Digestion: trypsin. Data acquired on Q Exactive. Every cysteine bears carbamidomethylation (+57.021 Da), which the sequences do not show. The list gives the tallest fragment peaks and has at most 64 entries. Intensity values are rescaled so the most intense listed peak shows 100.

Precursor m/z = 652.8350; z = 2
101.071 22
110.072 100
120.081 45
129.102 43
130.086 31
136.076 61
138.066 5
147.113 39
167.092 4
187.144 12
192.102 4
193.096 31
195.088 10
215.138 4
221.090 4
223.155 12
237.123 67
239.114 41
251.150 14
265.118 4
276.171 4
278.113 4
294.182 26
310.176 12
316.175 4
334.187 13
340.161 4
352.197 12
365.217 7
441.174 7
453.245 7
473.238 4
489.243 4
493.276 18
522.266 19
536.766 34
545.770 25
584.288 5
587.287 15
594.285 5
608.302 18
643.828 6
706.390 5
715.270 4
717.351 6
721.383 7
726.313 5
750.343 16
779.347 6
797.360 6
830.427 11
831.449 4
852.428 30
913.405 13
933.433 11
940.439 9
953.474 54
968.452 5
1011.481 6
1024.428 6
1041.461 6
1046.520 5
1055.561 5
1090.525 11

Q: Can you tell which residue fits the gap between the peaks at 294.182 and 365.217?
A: A difference of 71.035 is observed; it matches alanine (A), residue mass 71.037.

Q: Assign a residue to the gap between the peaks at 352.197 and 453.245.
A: A residue mass of 101.048, that of threonine (T), matches the observed gap of 101.048.

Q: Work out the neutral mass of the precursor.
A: Computed: 1303.655 Da. Method: (m/z − 1.00728) × 2.

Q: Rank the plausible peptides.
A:
1) ITHTMIDGAAFK, probability 99%

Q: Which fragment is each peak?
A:
147.113,y1 +K
294.182,y2 +F
365.217,y3 +A
493.276,y5 +GA
608.302,y6 +D
721.383,y7 +I
852.428,y8 +M
953.474,y9 +T
1090.525,y10 +H
545.770,y10^2
215.138,b2 +IT
352.197,b3 +H
453.245,b4 +T
584.288,b5 +M
1011.481,b10
129.102,y1-18
130.086,y1-17
276.171,y2-18
536.766,y10-18^2
587.287,y11-18^2
334.187,b3-18
187.144,a2
643.828,parent-18^2
239.114,int(TH)
340.161,int(THT)
110.072,H immonium
120.081,F immonium

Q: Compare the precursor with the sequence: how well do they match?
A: Error in ppm: -3.1 (calculated m/z 652.8370).

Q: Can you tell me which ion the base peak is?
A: The signal at m/z 110.072 corresponds to H immonium, namely the immonium ion of histidine.